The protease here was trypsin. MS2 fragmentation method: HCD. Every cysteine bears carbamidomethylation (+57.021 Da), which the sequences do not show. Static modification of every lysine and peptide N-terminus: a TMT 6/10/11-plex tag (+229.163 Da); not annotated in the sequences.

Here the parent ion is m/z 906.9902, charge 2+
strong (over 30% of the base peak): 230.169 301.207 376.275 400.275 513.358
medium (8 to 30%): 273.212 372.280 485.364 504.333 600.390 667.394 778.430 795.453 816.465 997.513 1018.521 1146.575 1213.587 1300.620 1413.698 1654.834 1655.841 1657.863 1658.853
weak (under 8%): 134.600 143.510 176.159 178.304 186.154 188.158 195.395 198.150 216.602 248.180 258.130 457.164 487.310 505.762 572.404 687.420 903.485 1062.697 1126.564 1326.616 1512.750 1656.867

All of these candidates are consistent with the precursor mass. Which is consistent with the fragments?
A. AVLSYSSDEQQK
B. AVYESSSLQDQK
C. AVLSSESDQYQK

AVLSSESDQYQK, listed as C. b and y ions that find a matching peak: 10 for A, 6 for B and 17 for C.

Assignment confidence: secure, 99%
Ion assignments:
intact tag 230.169
a1 273.212
b1 301.207
a2 372.280
y1 376.275
b2 400.275
a3 485.364
y2-NH3 487.310
y2 504.333
b3 513.358
b4 600.390
y3 667.394
b5 687.420
y4-NH3 778.430
y4 795.453
b6 816.465
y6 997.513
b8 1018.521
y7 1126.564
b9 1146.575
y8 1213.587
y9 1300.620
y10 1413.698